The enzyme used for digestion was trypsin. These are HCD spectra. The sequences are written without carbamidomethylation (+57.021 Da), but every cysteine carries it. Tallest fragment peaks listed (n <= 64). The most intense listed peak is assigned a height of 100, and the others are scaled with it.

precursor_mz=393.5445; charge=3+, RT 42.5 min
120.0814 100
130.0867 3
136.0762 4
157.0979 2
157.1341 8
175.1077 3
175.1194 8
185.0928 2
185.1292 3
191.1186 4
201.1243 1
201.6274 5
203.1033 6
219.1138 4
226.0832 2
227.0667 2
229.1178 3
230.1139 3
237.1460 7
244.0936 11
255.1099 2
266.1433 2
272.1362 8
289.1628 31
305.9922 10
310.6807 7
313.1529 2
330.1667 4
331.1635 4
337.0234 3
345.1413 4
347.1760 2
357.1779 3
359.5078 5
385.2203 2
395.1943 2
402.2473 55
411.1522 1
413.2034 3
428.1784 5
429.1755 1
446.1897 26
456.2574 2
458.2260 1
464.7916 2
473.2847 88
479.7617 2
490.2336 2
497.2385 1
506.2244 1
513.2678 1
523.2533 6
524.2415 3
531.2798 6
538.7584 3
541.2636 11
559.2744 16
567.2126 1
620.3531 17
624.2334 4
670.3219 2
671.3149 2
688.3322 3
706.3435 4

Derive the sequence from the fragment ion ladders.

Charge 3+ and m/z 393.5445 put the neutral mass of the precursor at 1177.612 Da.

y ladder from the C-terminus, baseline water + proton = 19.018:
y1 175.1194: +156.1016 = R
y2 289.1628: +114.0434 = N
y3 402.2473: +113.0845 = L/I
y4 473.2847: +71.0374 = A
y5 620.3531: +147.0684 = F
Last y ion to whole peptide (MH+): 558.27 = a gap of unknown composition

b-ion ladder, read starting at the N-terminus, from a single proton (1.007):
b2 203.1033: +202.0960 = possibly A + M, or T + T (order not shown)
b3 331.1635: +128.0602 = Q
b4 446.1897: +115.0262 = D
b5 559.2744: +113.0847 = L/I
b6 706.3435: +147.0691 = F

Together the steps give [gap 202.0960]QDLFALNR, with each open stretch written as its mass. Each L may be isoleucine.

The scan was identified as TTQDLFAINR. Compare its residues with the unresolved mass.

202.0960 = TT (calculated 202.095)
Peptide mass: 1177.609 Da (calculated).

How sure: very strong
Fragment annotation:
120.0814,F immonium
157.1341,int. AI-CO
175.1077,a2
175.1194,y1
185.0928,b2-H2O
185.1292,int. AI
191.1186,int. FA-CO
201.1243,int. DL-CO
201.6274,y3 2+
203.1033,b2
219.1138,int. FA
229.1178,int. DL
230.1139,int. TQ
237.1460,y4 2+
244.0936,int. QD
272.1362,y2-NH3
289.1628,y2
310.6807,y5 2+
313.1529,b3-H2O
331.1635,b3
345.1413,int. TQD
357.1779,int. QDL
385.2203,y3-NH3
402.2473,y3
428.1784,b4-H2O
446.1897,b4
456.2574,y4-NH3
458.2260,int. TQDL
473.2847,y4
479.7617,y8-H2O 2+
531.2798,a5
541.2636,b5-H2O
559.2744,b5
620.3531,y5
688.3322,b6-H2O
706.3435,b6